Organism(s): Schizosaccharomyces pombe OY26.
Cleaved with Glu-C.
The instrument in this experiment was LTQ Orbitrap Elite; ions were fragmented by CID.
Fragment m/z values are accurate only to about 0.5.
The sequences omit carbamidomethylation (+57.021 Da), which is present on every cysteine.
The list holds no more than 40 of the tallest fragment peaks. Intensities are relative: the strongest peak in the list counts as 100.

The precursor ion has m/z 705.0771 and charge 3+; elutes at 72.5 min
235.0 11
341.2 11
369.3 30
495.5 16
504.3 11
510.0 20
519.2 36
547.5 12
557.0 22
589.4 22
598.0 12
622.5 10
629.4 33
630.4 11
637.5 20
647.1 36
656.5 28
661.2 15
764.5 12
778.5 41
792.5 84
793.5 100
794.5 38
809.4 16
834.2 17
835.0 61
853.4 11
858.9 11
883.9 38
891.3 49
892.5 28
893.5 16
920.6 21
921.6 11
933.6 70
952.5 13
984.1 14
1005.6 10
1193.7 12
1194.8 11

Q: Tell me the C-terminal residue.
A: Glutamate, written E.

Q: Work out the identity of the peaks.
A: 341.2 a3, 369.3 b3, 504.3 b8^2, 519.2 b13^3, 557.0 b14^3, 629.4 b5, 630.4 b5 M+1, 656.5 b17^3, 661.2 b11^2, 792.5 b6, 793.5 y7, 794.5 y7 M+1, 891.3 b15^2, 892.5 y8, 893.5 y8 M+1, 920.6 b7, 921.6 b7 M+1, 1005.6 y9, 1193.7 y11, 1194.8 y11 M+1

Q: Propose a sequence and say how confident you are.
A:
  RVLPYYKSTIVPHILKGE, confident, 99%